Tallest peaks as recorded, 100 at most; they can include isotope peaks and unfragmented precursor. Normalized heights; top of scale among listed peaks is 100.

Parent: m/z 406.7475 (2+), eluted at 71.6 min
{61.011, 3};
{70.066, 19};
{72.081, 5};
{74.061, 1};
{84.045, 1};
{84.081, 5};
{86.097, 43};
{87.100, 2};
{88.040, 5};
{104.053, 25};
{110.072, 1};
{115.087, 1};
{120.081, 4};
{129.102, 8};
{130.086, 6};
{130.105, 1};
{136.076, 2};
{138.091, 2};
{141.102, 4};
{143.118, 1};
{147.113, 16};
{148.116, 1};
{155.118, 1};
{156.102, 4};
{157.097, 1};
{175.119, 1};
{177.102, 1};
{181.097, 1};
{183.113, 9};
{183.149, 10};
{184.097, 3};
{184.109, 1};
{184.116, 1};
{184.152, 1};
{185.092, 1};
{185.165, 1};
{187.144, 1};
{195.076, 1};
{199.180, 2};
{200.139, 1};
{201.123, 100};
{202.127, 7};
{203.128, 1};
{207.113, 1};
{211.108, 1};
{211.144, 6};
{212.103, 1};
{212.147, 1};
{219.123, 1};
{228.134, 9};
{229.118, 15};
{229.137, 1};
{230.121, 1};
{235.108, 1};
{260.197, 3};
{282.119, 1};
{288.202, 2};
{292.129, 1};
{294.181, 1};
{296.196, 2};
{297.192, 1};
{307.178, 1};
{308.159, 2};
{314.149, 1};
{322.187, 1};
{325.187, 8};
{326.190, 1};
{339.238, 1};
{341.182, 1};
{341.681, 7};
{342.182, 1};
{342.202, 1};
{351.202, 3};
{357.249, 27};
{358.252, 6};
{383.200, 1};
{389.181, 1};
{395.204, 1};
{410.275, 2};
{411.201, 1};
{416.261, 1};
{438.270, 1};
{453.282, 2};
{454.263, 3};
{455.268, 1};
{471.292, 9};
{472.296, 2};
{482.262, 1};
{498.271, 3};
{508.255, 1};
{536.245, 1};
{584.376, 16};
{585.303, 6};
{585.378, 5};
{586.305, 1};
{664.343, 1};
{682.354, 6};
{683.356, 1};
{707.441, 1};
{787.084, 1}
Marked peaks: 147.113 y1 | 260.197 y2 | 357.249 y3 | 471.292 y4 | 584.376 y5 | 229.118 b2 | 342.202 b3 | 129.102 y1-H2O | 130.086 y1-NH3 | 339.238 y3-H2O | 453.282 y4-H2O | 454.263 y4-NH3 | 211.108 b2-H2O | 88.040 a1 | 201.123 a2 | 183.149 int PI-CO | 184.109 int NP-CO | 200.139 int LN-CO | 211.144 int PI | 212.103 int NP | 228.134 int LN | 325.187 int LNP | 438.270 int LLNP | 70.066 imm P | 84.081 imm K-NH3 | 86.097 imm L/I | 87.100 imm L/I 13C | 130.105 y1-H2O 13C | 148.116 y1 13C | 202.127 a2 13C | 203.128 a2 13C2 | 212.147 int PI 13C | 229.137 int LN 13C | 230.121 b2 13C | 326.190 int LNP 13C | 358.252 y3 13C | 455.268 y4-NH3 13C | 472.296 y4 13C | 585.378 y5 13C
First choice: DLLNPIK
How sure: firm
Modified residues: none; Elemental formula: C37H65N9O11; Precursor error: +0.1 ppm; Intensity explained: 73%; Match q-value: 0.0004; Source protein: inorganic diphosphatase (ppa1b, A0A8C4ELL5); Taxon: Dicentrarchus labrax; Measured neutral mass: 811.480 Da
Further peaks fit a co-eluting peptide: MPSFGFK, charge 2, m/z 407.20; its peaks: 294.181 y2 | 351.202 y3 | 498.271 y4 | 585.303 y5 | 682.354 y6

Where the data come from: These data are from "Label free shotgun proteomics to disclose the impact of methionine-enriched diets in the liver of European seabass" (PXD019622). Sample organism: Dicentrarchus labrax. Conditions of this sample: material: liver; time: 85 days of feeding. Digestion: trypsin. Instrument = Q Exactive.